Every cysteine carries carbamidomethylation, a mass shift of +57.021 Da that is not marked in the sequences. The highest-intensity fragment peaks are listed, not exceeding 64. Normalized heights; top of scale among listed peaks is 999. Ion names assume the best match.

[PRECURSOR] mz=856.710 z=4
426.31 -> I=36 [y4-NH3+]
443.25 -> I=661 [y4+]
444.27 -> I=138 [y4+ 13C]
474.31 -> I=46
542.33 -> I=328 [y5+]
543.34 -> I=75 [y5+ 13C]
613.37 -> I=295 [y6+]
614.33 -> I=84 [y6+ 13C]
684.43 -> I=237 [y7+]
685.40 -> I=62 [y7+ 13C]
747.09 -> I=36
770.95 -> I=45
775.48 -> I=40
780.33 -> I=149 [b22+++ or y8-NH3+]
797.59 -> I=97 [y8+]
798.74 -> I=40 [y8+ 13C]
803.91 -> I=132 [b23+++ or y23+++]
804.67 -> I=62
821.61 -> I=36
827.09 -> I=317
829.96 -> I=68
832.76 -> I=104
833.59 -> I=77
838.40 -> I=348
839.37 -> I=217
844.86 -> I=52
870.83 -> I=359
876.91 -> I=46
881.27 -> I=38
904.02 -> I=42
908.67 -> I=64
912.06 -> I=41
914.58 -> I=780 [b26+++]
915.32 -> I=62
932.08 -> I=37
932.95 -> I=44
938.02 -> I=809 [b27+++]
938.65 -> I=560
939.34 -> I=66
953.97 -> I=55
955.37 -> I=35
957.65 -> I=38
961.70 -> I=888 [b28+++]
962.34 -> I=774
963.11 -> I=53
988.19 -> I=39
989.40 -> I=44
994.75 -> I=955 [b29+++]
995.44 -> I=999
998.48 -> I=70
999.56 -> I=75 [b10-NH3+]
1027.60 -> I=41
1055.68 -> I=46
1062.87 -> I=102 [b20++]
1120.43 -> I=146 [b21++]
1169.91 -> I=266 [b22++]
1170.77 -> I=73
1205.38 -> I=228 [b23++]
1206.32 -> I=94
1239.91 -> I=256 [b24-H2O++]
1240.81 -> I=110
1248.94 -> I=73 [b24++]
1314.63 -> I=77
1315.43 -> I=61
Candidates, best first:
1) DRPVLLPAPGVQLTSLTHVEDVASMLAAVPGNR 90%
Share of listed intensity explained: 56%; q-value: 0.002; Order not fixed by the main ion series: D1-E20, P30-R33

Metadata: The sample comes from Chlamydomonas reinhardtii. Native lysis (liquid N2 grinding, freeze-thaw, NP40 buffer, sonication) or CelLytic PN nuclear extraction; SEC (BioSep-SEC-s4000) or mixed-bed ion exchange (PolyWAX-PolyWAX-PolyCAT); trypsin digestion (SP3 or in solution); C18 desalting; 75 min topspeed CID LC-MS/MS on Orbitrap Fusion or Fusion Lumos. Sample details: run type: fraction series; strain: UTEX 2337 (cell wall-less); material: whole cells; extract: nuclear extract (CelLytic PN kit); method: size exclusion fractionation (BioSep-SEC-s4000), Orbitrap Fusion; fraction: 34. Proteolysis was carried out with trypsin. Expect fragment mass errors of up to 0.5 m/z.